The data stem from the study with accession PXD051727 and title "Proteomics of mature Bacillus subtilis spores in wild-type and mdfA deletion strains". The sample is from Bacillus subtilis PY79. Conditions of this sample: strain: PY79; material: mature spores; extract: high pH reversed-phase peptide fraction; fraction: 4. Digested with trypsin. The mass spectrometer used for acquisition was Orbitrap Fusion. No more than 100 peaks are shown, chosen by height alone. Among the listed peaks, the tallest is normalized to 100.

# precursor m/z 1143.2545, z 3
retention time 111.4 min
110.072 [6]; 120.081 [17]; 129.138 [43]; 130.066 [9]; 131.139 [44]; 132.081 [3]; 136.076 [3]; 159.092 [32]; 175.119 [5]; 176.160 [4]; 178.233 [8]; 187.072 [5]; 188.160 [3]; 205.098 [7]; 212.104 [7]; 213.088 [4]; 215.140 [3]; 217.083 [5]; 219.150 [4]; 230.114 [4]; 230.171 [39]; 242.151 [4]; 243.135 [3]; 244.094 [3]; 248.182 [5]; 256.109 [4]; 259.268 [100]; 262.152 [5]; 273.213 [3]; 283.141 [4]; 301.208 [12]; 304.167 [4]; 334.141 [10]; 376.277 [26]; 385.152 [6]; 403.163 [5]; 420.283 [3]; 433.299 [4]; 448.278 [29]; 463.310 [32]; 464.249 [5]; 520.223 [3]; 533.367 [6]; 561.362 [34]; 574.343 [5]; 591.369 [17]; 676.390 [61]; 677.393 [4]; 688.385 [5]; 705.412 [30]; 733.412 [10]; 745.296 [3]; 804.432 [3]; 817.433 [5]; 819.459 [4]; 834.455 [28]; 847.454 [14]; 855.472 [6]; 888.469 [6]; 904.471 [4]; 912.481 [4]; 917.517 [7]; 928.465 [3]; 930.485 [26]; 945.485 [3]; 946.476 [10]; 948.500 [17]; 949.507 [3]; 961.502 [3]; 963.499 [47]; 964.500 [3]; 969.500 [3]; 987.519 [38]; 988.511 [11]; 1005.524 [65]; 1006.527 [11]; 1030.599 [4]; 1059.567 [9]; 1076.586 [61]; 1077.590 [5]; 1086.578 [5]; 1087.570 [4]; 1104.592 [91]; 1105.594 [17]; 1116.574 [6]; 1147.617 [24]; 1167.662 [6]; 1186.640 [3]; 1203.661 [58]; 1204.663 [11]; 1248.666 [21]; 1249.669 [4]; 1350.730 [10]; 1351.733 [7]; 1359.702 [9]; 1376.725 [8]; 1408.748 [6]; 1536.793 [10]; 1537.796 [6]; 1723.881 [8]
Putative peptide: [TMT6plex]-AFIN[Deamidated]GNTGVVFGEWSEIQTAIEENQSK[TMT6plex], probability 99%
Modifications: a TMT 6/10/11-plex tag on the N-terminus, deamidation on N4 and a TMT 6/10/11-plex tag on K27
Error: +2.0 ppm
Share of listed intensity explained: 80%
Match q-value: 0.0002
From protein: 2,3,4,5-tetrahydropyridine-2,6-dicarboxylate N-acetyltransferase (dapH, O34981)
Protein positions: 41-67
Protein's organism: Bacillus subtilis
Observed mass: 3426.742 Da
Residues the ladder does not order: G12-E13, W14-I17
Assigned peaks: 376.277: y1; 463.310: y2; 591.369: y3; 705.412: y4; 834.455: y5; 963.499: y6; 1076.586: y7; 1147.617: y8; 1248.666: y9; 1376.725: y10; 301.208: b1; 448.278: b2; 561.362: b3; 676.390: b4; 733.412: b5; 847.454: b6; 948.500: b7; 1005.524: b8; 1104.592: b9; 1203.661: b10; 1350.730: b11; 1536.793: b13; 574.343: y3-NH3; 688.385: y4-NH3; 817.433: y5-NH3; 945.485: y6-H2O; 1359.702: y10-NH3; 930.485: b7-H2O; 987.519: b8-H2O; 1086.578: b9-H2O; 1186.640: b10-NH3; 273.213: a1; 420.283: a2; 533.367: a3; 819.459: a6; 187.072: int. GE; 205.098: int. FG; 212.104: int. QT-H2O; 215.140: int. EI-CO; 217.083: int. SE; 230.114: int. QT; 242.151: int. IQ; 243.135: int. EI; 244.094: int. EN; 304.167: int. VFG; 334.141: int. FGE; 385.152: int. EWS-H2O; 403.163: int. EWS; 520.223: int. FGEW; 120.081: immonium F; 159.092: immonium W; 230.171: whole tag; 129.138: tag reporter; 131.139: tag reporter; 677.393: b4 isotope; 949.507: b7 isotope; 964.500: y6 isotope; 1006.527: b8 isotope; 1077.590: y7 isotope; 1105.594: b9 isotope; 1204.663: b10 isotope; 1249.669: y9 isotope; 1351.733: b11 isotope; 1537.796: b13 isotope